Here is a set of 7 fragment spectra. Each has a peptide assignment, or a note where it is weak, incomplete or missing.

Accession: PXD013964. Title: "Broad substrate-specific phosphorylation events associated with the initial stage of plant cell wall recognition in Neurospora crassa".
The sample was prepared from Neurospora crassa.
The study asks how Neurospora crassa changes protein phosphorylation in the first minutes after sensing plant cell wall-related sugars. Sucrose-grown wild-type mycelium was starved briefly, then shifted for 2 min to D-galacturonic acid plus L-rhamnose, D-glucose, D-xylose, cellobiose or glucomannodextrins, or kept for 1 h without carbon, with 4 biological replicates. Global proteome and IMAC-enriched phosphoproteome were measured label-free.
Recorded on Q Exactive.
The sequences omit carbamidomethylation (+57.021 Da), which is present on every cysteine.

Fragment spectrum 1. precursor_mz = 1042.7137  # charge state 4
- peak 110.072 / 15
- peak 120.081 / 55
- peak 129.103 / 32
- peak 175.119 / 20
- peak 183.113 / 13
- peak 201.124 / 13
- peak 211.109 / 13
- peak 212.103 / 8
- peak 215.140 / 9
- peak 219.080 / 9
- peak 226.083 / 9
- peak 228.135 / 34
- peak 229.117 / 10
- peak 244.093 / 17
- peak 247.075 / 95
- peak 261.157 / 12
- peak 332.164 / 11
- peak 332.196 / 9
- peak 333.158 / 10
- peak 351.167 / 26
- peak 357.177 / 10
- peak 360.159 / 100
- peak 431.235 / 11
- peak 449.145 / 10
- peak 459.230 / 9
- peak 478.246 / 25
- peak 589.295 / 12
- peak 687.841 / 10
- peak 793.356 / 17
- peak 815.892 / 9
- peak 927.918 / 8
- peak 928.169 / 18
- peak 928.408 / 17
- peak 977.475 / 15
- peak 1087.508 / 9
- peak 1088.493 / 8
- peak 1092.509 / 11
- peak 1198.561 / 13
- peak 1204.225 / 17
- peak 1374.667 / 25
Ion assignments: none
ID: unidentified

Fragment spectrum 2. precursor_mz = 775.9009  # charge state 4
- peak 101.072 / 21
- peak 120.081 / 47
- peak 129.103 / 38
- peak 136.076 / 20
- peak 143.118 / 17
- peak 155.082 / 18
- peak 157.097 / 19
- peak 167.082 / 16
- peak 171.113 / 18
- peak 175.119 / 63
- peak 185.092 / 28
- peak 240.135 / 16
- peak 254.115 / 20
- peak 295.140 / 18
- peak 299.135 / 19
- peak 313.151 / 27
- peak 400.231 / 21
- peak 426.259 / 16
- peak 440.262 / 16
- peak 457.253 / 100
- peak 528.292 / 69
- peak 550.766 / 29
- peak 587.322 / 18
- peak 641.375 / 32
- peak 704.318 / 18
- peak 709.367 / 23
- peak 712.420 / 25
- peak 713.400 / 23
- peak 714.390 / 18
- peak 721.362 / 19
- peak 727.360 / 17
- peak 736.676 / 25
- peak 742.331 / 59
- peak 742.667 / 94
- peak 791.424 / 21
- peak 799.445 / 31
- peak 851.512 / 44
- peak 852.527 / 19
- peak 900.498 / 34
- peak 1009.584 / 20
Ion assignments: none
ID: unknown

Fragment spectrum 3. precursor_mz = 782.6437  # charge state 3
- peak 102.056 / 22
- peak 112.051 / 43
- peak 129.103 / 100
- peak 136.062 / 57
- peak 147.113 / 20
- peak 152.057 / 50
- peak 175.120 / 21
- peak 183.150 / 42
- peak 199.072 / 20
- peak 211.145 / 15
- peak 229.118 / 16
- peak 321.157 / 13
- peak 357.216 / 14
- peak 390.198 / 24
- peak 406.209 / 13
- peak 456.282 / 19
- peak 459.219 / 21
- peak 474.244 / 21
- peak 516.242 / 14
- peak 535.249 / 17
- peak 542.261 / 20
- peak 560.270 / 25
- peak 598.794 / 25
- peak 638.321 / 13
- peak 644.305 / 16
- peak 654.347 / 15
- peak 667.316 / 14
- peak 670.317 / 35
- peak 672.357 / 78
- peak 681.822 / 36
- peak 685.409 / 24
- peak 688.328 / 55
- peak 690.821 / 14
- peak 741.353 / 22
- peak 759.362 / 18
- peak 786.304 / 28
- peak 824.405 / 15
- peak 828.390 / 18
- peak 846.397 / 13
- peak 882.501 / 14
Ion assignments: 102.056 Imm-E, 129.103 y1-H2O+, 147.113 y1+, 211.145 b2-NH3+, 357.216 b3+, 390.198 y4+, 456.282 b4+, 459.219 y5-H3PO4+, 516.242 b9-H2O++, 560.270 y6-H3PO4+, 654.347 b6-H2O+, 672.357 b6+, 688.328 y8-H3PO4+, 759.362 y9-H3PO4+, 786.304 y8+, 846.397 y10-H3PO4+, 882.501 b8+
ID: KVEVSEPLS(+79.97)GS(+79.97)ESAGATS(+79.97)GGEK (80%); KVEVSEPLS(+79.97)GS(+79.97)ESAGAT(+79.97)SGGEK (5%); KVEVSEPLSGS(+79.97)ES(+79.97)AGATS(+79.97)GGEK (5%)
These differ only in where the modification sits.

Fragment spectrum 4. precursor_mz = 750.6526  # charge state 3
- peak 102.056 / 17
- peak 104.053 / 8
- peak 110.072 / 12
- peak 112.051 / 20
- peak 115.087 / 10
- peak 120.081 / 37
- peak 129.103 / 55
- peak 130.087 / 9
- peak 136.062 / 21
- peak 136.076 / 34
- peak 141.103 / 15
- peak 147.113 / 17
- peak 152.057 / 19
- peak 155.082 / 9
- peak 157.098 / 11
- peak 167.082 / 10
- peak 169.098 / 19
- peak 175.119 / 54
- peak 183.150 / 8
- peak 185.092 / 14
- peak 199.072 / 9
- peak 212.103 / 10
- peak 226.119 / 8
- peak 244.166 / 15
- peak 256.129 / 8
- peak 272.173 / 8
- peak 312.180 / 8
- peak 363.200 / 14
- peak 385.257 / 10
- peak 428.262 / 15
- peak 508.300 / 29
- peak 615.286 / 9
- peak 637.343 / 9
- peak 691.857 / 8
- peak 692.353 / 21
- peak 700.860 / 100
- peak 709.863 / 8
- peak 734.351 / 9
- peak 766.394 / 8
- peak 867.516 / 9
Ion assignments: none
ID: not identified

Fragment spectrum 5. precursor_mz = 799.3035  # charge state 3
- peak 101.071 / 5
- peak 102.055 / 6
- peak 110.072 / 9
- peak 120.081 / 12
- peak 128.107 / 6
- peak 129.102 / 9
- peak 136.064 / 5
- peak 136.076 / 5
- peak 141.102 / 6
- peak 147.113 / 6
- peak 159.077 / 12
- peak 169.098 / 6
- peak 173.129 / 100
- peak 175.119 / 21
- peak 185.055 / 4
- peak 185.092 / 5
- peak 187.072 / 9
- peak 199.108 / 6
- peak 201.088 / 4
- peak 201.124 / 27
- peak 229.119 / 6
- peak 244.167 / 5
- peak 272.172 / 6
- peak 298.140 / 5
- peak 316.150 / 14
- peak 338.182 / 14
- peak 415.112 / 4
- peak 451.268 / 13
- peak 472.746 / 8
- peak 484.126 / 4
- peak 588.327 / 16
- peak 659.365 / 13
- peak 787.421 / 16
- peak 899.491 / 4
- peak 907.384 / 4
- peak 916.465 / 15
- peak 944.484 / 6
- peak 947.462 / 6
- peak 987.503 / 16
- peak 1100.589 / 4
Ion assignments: 101.071 Imm-Q, 102.055 Imm-E, 110.072 Imm-H, 136.076 Imm-Y, 159.077 DA-CO internal, 173.129 a2+, 175.119 y1+, 187.072 DA internal, 201.088 AE internal, 201.124 b2+, 229.119 ID internal, 298.140 b3-H2O+, 316.150 b3+, 338.182 y2+, 451.268 y3+, 588.327 y4+, 659.365 y5+, 787.421 y6+, 916.465 y7+, 987.503 y8+, 1100.589 y9+
ID: SIDADS(+79.97)DS(+79.97)DDDLAEQAHLYR (95%)
Molecular formula: C91H140N26O46P2 | Share of listed intensity explained: 75% | Residues whose order the peaks leave open: S1-I2, A4-D11

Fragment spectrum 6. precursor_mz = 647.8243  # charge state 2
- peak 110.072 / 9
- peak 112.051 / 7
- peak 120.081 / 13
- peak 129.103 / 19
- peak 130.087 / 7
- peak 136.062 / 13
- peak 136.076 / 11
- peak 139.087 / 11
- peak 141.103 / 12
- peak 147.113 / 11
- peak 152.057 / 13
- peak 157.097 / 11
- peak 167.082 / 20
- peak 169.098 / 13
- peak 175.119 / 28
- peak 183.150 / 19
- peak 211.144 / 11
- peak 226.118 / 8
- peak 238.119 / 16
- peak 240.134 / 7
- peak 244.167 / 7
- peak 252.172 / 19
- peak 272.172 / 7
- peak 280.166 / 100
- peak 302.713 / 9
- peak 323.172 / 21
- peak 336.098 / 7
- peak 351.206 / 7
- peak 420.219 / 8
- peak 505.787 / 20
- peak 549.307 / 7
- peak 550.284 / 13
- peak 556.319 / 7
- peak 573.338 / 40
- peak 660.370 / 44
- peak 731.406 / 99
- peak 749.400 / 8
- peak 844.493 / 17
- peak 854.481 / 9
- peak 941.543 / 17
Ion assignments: 169.098 b2-H2O+, 175.119 y1+, 183.150 PL-CO internal, 211.144 PL internal, 336.098 b3-H2O+, 505.787 y10-H3PO4++, 549.307 y11-H3PO4++, 573.338 y5+, 660.370 y6+, 731.406 y7+, 844.493 y8+, 941.543 y9+
ID: VSS(+79.97)PLASPSLTR (90%); VS(+79.97)SPLASPSLTR (10%)
These differ only in where the modification sits.
Molecular formula: C52H92N15O21P | Share of listed intensity explained: 44% | Residues whose order the peaks leave open: V1-S3, P8-T11

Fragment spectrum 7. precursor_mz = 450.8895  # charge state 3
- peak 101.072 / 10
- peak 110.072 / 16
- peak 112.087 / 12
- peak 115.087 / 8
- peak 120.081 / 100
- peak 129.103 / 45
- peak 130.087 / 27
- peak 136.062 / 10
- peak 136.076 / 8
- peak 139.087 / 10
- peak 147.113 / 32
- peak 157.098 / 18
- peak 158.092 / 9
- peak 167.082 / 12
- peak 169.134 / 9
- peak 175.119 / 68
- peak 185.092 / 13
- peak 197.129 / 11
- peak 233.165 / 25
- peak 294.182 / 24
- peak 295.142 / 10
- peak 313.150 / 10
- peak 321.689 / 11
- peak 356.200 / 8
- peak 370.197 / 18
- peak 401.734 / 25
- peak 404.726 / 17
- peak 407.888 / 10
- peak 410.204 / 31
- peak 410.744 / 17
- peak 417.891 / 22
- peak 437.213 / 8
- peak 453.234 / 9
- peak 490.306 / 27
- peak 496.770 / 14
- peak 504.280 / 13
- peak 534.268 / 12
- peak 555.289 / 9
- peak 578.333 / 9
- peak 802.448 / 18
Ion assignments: 112.087 Imm-R-NH3, 120.081 Imm-F, 158.092 y1-NH3+, 175.119 y1+, 233.165 a2+, 321.689 y5++, 356.200 y6-H3PO4++, 404.726 y7-H3PO4++, 496.770 y9-H3PO4++
ID: FLPSPS(+79.97)PVRDR (98%)
Molecular formula: C57H92N17O19P | Share of listed intensity explained: 35% | Residues whose order the peaks leave open: F1-S6, P7-D10